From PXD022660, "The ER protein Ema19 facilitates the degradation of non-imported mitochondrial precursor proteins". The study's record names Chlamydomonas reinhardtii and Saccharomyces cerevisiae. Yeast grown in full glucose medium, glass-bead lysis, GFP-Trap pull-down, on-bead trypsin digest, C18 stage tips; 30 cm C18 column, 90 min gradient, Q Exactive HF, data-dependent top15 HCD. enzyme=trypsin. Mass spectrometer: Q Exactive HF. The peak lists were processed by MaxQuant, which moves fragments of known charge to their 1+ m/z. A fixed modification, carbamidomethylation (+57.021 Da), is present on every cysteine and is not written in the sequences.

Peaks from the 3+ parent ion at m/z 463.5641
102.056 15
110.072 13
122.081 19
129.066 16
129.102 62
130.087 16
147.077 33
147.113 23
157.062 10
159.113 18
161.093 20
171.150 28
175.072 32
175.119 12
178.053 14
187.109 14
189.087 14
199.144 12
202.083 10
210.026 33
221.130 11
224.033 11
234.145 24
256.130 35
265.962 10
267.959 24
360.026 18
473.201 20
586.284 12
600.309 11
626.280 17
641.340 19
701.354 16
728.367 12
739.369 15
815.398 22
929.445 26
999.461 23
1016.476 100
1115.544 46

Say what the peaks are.
y1 at 147.113; y2 at 234.145; y6 at 641.340; y7 at 728.367; y8 at 815.398; y9 at 929.445; y10 at 1016.476; y11 at 1115.544; b2 at 175.072; y1-H2O at 129.102; y1-NH3 at 130.087; y4-NH3 2+ at 187.109; b2-H2O at 157.062; b3-H2O at 256.130; a2 at 147.077; internal VV-CO at 171.150; internal VV at 199.144; internal SN at 202.083; H immonium at 110.072

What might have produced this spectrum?
1) SSVVSNSSHNGVSK, confident, 99%

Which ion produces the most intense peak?
Identity of m/z 1016.476: y10 - the last 10 residues (SNSSHNGVSK), charge 1+.